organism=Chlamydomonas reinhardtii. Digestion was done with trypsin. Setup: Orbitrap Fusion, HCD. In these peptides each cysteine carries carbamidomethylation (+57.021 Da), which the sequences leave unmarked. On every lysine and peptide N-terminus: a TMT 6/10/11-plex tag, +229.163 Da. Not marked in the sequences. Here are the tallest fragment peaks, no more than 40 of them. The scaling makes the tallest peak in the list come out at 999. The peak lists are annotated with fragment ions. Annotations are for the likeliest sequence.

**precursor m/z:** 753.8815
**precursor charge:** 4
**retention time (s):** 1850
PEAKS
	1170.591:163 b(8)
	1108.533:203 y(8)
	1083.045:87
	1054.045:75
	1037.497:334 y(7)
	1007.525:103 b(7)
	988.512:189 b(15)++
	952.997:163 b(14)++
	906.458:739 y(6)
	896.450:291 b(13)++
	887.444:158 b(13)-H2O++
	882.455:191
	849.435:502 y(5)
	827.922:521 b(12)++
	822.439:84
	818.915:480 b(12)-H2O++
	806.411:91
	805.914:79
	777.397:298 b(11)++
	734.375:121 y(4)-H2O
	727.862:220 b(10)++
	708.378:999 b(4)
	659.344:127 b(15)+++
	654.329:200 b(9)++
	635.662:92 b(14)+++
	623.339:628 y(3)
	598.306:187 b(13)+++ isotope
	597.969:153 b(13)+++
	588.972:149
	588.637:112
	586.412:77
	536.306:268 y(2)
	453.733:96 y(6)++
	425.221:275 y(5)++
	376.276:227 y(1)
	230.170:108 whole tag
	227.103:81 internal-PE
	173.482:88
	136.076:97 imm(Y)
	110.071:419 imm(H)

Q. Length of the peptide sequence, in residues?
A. Peptide length = 22 residues.

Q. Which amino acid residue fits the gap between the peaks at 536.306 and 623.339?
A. The step is 87.033; serine (S) has residue mass 87.032 and matches it.

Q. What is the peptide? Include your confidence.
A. {"YSIDPTTYHFVTHLAMGPESCK": "secure"}